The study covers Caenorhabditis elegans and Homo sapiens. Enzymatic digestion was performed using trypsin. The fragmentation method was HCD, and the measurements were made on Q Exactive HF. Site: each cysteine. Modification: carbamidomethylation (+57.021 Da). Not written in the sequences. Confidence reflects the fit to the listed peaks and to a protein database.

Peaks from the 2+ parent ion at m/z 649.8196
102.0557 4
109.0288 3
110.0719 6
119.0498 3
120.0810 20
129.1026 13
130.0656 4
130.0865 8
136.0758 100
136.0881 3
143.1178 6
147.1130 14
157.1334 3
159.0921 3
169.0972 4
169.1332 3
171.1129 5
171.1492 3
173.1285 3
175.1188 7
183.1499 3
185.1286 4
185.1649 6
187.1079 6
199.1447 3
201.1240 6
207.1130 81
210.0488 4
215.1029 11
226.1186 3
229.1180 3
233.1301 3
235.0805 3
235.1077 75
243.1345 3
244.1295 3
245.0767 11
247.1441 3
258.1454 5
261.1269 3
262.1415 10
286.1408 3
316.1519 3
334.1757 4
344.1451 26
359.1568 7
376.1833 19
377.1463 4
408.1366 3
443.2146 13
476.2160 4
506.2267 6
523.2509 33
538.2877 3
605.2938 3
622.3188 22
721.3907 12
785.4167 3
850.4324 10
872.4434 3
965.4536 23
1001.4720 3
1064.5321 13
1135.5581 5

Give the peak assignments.
147.1130	y1 +K
262.1415	y2 +D
376.1833	y3 +N
523.2509	y4 +F
622.3188	y5 +V
721.3907	y6 +V
850.4324	y7 +E
965.4536	y8 +D
1064.5321	y9 +V
1135.5581	y10 +A
235.1077	b2 +YA
334.1757	b3 +V
129.1026	y1-18
130.0865	y1-17
244.1295	y2-18
359.1568	y3-17
506.2267	y4-17
605.2938	y5-17
207.1130	a2
143.1178	internal AV-28
171.1129	internal AV
171.1492	internal VV-28
187.1079	internal VD-28
199.1447	internal VV
201.1240	internal EV-28
215.1029	internal VD
229.1180	internal EV
245.0767	internal DE
247.1441	internal VF
286.1408	internal AVD
344.1451	internal VDE
377.1463	internal FND
443.2146	internal VDEV
476.2160	internal VFND
102.0557	imm E
120.0810	imm F
136.0758	imm Y

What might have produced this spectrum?
YAVDEVVFNDK
Match confidence: secure

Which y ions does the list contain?
y1, y2, y3, y4, y5, y6, y7, y8, y9 and y10.